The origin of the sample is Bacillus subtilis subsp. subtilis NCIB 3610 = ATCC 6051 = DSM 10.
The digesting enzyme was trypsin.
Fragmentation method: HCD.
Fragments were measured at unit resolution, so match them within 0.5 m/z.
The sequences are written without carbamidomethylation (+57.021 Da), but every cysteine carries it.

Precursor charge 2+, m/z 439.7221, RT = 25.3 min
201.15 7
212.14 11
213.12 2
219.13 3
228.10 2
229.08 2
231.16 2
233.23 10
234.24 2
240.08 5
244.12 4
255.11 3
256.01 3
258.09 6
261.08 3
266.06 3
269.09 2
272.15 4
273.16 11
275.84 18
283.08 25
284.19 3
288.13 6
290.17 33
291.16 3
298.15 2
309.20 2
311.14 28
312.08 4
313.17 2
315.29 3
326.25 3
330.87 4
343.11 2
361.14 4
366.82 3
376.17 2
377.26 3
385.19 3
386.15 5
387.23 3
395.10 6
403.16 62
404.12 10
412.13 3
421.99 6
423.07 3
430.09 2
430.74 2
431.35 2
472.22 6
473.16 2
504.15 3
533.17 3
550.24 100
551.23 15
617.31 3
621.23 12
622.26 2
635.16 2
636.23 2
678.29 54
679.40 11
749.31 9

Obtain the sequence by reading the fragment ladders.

The precursor m/z of 439.7221 at charge 2+ translates to a neutral mass of 877.430 Da.

y ladder, read from the C-terminal end, beginning with water plus a proton (19.018):
y2 290.17: +271.15 = a gap that fits D + R (order open)
y3 403.16: +112.99 = L/I
y4 550.24: +147.08 = F
y5 621.23: +70.99 = A
y6 678.29: +57.06 = G
y7 749.31: +71.02 = A
Taking the last y ion from MH+ leaves 129.13 = E

From these steps alone: EAGAFL(271.15 Da). Read L as L or I.

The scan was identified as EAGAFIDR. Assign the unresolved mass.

271.15 = DR (calculated 271.128)
Total: 877.429 Da calculated, 877.430 Da from the precursor.

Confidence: 99%
Identified fragments: 240.08 is b3-H2O; 258.09 is b3; 273.16 is y2-NH3; 275.84 is y4++; 290.17 is y2; 311.14 is y5++ or b4-H2O; 385.19 is y3-H2O; 386.15 is y3-NH3; 403.16 is y3; 404.12 is y3 13C; 533.17 is y4-NH3; 550.24 is y4; 551.23 is y4 13C; 621.23 is y5; 622.26 is y5 13C; 678.29 is y6; 679.40 is y6 13C; 749.31 is y7